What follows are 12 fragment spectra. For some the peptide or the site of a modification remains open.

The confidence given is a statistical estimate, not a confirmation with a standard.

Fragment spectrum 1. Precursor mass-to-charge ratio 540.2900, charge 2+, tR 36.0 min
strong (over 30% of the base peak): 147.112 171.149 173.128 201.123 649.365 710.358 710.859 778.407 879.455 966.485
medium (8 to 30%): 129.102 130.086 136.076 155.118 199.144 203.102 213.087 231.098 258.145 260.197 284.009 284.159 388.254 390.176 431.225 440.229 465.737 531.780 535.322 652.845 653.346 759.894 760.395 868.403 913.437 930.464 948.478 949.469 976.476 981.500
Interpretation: LSTENFQIK
ID confidence: 99%
Chemical formula: C48H78N12O16
Share of listed intensity explained: 66%
Fragment annotation:
y(1)-H2O 129.102
y(1)-NH3 130.086
y(1) 147.112
a(2) 173.128
b(2) 201.123
int TE-CO 203.102
int TE-H2O 213.087
int TE 231.098
y(2) 260.197
b(3)-H2O 284.159
y(3) 388.254
int NFQ 390.176
y(7)-H2O 2+ 431.225
y(7) 2+ 440.229
parent-NH3 2+ 531.780
y(4) 535.322
y(5) 649.365
y(6)-H2O 760.395
y(6) 778.407
y(7) 879.455
y(8)-H2O 948.478
y(8) 966.485

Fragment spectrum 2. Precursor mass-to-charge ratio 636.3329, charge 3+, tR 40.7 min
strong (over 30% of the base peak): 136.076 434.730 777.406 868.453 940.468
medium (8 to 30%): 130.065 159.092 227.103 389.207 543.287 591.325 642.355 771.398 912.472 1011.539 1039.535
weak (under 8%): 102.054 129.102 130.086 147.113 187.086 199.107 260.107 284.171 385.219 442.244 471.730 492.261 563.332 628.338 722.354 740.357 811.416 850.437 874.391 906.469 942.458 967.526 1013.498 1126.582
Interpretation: RTFSVWYVPEVTGTHK
ID confidence: 99%
Chemical formula: C89H131N23O24
Share of listed intensity explained: 90%
Fragment annotation:
immonium E 102.054
y(1)-H2O 129.102
y(1)-NH3 130.086
immonium Y 136.076
y(1) 147.113
immonium W 159.092
int PE-CO 199.107
int PE 227.103
y(2) 284.171
y(3) 385.219
b(6) 2+ 389.207
y(8) 2+ 434.730
y(4) 442.244
b(4) 492.261
y(5) 543.287
a(5) 563.332
b(5) 591.325
y(6) 642.355
y(7) 771.398
b(6) 777.406
y(8)-H2O 850.437
y(8) 868.453
a(7) 912.472
b(7) 940.468
y(9) 967.526
a(8) 1011.539
b(8) 1039.535

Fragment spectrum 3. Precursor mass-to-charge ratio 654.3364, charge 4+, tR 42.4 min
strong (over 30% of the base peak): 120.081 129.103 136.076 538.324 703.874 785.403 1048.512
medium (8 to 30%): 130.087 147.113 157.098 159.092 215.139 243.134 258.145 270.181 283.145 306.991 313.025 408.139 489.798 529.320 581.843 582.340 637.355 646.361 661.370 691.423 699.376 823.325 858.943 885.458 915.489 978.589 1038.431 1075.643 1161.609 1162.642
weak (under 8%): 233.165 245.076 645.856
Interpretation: GVLEGDDVLFYDESPPPRPKLSAL
ID confidence: 90%
Chemical formula: C119H184N28O38
Share of listed intensity explained: 65%
Fragment annotation:
immonium F 120.081
a(2) 129.103
immonium Y 136.076
b(2) 157.098
b(3) 270.181
y(9) 2+ 489.798
y(10)-H2O 2+ 529.320
y(10) 2+ 538.324
y(11) 2+ 581.843
y(11) 2+ isotope 582.340
y(12)-H2O 2+ 637.355
y(12) 2+ 646.361
y(13) 2+ 703.874
y(14) 2+ 785.403
y(15) 2+ 858.943
y(16) 2+ 915.489
y(9) 978.589
y(10) 1075.643

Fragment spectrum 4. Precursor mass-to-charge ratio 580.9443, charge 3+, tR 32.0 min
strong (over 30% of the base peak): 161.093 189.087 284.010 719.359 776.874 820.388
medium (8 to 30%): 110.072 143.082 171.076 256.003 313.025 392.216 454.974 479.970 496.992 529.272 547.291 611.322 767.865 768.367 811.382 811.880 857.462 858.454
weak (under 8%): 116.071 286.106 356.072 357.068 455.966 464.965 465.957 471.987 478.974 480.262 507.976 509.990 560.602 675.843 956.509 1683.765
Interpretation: TSDSEGAHVNTLHSGTK
ID confidence: 99%
Chemical formula: C70H113N23O29
Share of listed intensity explained: 66%
Fragment annotation:
immonium H 110.072
y(2)-NH3 2+ 116.071
a(2) 161.093
b(2)-H2O 171.076
b(2) 189.087
b(3)-H2O 286.106
y(4) 392.216
y(5) 529.272
y(10) 2+ 547.291
y(12) 2+ 611.322
y(13) 2+ 675.843
y(14) 2+ 719.359
y(15)-H2O 2+ 767.865
y(15)-NH3 2+ 768.367
y(15) 2+ 776.874
y(16)-H2O 2+ 811.382
y(16)-NH3 2+ 811.880
y(16) 2+ 820.388
y(9) 956.509

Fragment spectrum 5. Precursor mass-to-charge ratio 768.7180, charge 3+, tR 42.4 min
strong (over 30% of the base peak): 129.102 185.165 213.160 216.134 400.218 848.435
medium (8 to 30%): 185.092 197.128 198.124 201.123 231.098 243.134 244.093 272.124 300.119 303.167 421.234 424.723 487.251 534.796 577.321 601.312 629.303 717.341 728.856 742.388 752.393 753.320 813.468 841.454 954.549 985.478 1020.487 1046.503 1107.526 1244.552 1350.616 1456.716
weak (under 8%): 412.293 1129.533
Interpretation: VLSKEFHLNESGDPSSKSTEI
ID confidence: 90%
Chemical formula: C99H158N26O37
Share of listed intensity explained: 72%
Fragment annotation:
int PS 185.092
a(2) 185.165
int SK-H2O 198.124
int LS 201.123
b(2) 213.160
int SK 216.134
int TE 231.098
y(2)-H2O 243.134
int NE 244.093
int PSS 272.124
int DPS 300.119
int SSK 303.167
int PSSK 400.218
b(7) 2+ 421.234
y(8) 2+ 424.723
int PSSKS 487.251
b(9) 2+ 534.796
y(5) 577.321
b(13) 2+ 728.856
a(7) 813.468
b(7) 841.454
y(8) 848.435
b(8) 954.549
y(10) 1020.487
y(19) 2+ 1046.503
y(11) 1107.526
y(13) 1350.616
b(13) 1456.716

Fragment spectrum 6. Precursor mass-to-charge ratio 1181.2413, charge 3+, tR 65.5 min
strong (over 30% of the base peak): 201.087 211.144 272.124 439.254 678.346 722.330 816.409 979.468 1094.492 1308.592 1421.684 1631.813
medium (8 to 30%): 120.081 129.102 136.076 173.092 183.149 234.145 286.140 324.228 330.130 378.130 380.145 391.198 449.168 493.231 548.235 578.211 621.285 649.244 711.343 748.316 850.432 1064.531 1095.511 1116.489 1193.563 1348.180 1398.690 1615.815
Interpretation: AEAFDDVVGETVGKTDYIPLLDVDEKTGNSESK
ID confidence: 90%
Chemical formula: C153H241N37O59
Share of listed intensity explained: 85%
Fragment annotation:
immonium F 120.081
y(1)-H2O 129.102
immonium Y 136.076
a(2) 173.092
int IP-CO 183.149
b(2) 201.087
int IP 211.144
y(2) 234.145
b(3) 272.124
int VGE 286.140
int IPL 324.228
int DDV 330.130
int FDD 378.130
int TDY 380.145
int PLLD 439.254
int AFDD 449.168
int TDYI 493.231
y(6) 621.285
b(6) 649.244
y(13) 2+ 711.343
y(7) 722.330
b(7) 748.316
y(15) 2+ 816.409
y(8) 850.432
y(9) 979.468
y(10) 1094.492
b(11)-H2O 1116.489
y(11) 1193.563
y(12) 1308.592
y(25) 2+ 1348.180
y(13) 1421.684
y(15) 1631.813

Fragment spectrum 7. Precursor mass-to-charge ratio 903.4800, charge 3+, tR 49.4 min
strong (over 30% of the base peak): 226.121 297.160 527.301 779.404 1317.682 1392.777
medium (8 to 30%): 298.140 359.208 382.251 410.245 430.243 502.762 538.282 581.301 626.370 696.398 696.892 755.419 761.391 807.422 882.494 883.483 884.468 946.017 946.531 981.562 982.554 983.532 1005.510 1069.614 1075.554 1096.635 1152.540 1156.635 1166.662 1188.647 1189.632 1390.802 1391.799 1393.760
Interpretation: PPASDLPTPQAIEPQAIVQQ(deam)VPAPSR
ID confidence: 85%
Alternative assignments: something else 15%
Chemical formula: C120H194N32O39
Share of listed intensity explained: 62%
Fragment annotation:
int PQ 226.121
int PQA 297.160
y(3) 359.208
int PQAI 410.245
y(4) 430.243
y(5) 527.301
b(6) 581.301
y(6) 626.370
y(13) 2+ 696.398
y(7) 755.419
b(8)-H2O 761.391
b(8) 779.404
y(8) 883.483
y(9) 982.554
b(11) 1075.554
y(11) 1166.662
b(12) 1188.647
b(13) 1317.682
y(13) 1391.799

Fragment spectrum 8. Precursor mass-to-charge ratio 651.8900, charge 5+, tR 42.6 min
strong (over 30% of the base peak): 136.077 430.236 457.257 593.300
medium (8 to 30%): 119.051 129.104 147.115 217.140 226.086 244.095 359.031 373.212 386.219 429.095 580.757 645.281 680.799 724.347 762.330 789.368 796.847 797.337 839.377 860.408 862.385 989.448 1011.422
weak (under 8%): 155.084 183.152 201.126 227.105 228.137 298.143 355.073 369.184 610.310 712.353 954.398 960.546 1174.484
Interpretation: N(deam)MNERKC(cam)VEEAYSLLNEYGDDMYGPEK
ID confidence: 45%
Alternative assignments: NMNERKC(cam)VEEAYSLLN(deam)EYGDDMYGPEK 25%; NMN(deam)ERKC(cam)VEEAYSLLNEYGDDMYGPEK 15%; something else 15%
Same sequence; the site is what is uncertain.
Fragment annotation (first sequence):
y(1)-H2O 129.104
immonium Y 136.077
y(1) 147.115
int GP 155.084
int SL 201.126
int NE-H2O 226.086
int PE 227.105
int LN 228.137
int NE 244.095
y(3) 373.212
y(4) 430.236
y(5) 593.300
y(6) 724.347
y(7) 839.377
y(8) 954.398
y(9) 1011.422
y(10) 1174.484

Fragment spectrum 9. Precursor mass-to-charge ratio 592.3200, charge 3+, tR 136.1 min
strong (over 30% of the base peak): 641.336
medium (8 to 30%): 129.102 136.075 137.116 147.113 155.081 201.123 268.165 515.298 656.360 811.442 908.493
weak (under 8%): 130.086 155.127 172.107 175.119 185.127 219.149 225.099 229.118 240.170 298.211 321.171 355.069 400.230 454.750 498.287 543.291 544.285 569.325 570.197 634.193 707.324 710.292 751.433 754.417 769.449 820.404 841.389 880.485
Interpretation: (ac)-QGMLLGAPGPGLPGSGVPK
ID confidence: 60%
Alternative assignments: TVLDLQSSLAGVSENLK with an M+1 precursor 10%; something else 30%
Fragment annotation (first sequence):
y(1)-H2O 129.102
y(1)-NH3 130.086
y(1) 147.113

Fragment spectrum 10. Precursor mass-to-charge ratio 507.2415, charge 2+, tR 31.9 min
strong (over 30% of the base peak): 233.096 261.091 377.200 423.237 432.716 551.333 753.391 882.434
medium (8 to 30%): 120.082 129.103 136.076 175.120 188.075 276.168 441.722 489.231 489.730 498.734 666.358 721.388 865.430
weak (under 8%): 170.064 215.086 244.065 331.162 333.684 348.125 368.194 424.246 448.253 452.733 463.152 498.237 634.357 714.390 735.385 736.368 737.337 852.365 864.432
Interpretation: MESDKFTR
ID confidence: 99%
Chemical formula: C42H68N12O15S
Share of listed intensity explained: 78%
Fragment annotation:
immonium F 120.082
y(1) 175.120
a(2) 233.096
b(2) 261.091
y(2) 276.168
int SDK 331.162
y(5) 2+ 333.684
b(3) 348.125
y(6)-H2O 2+ 368.194
y(6) 2+ 377.200
y(3) 423.237
y(7)-H2O 2+ 432.716
y(7) 2+ 441.722
b(4) 463.152
parent-H2O 2+ 498.237
y(4) 551.333
y(5) 666.358
y(6)-H2O 735.385
y(6)-NH3 736.368
y(6) 753.391
y(7)-H2O 864.432
y(7) 882.434

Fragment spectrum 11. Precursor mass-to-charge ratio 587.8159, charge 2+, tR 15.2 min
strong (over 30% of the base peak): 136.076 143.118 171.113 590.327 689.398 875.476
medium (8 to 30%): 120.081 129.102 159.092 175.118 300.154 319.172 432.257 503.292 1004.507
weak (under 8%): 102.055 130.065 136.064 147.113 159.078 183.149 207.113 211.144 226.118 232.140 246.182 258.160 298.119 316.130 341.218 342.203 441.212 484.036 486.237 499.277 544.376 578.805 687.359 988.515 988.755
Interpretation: Q(deam)GIWTRISGR
ID confidence: 90%
Chemical formula: C51H83N17O15
Share of listed intensity explained: 36%
Fragment annotation:
a(1) 102.055
a(2) 159.078
immonium W 159.092
y(1) 175.118
y(2) 232.140
b(3) 300.154
y(3) 319.172
y(4) 432.257
b(4) 486.237
parent-H2O 2+ 578.805
y(6) 689.398
y(7) 875.476

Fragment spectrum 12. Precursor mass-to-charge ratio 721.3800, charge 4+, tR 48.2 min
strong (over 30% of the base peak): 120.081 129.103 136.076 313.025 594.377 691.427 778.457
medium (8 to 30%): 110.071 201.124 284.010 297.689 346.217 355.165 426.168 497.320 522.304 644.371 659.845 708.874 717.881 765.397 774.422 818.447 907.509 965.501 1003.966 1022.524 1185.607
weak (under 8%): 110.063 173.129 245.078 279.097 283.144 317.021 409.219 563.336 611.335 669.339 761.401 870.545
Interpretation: TPKLGRGVLEGDDVLFYDESPPPRPK
ID confidence: 90%
Chemical formula: C130H204N34O40
Share of listed intensity explained: 57%
Fragment annotation:
immonium F 120.081
y(1)-H2O 129.103
immonium Y 136.076
int DE 245.078
int YD 279.097
y(5) 2+ 297.689
y(6) 2+ 346.217
int FYD 426.168
y(4) 497.320
y(5) 594.377
y(6) 691.427
y(7) 778.457
y(8) 907.509
y(9) 1022.524
y(10) 1185.607

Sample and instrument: Material from Homo sapiens was analysed. For these spectra the fragmentation method was HCD.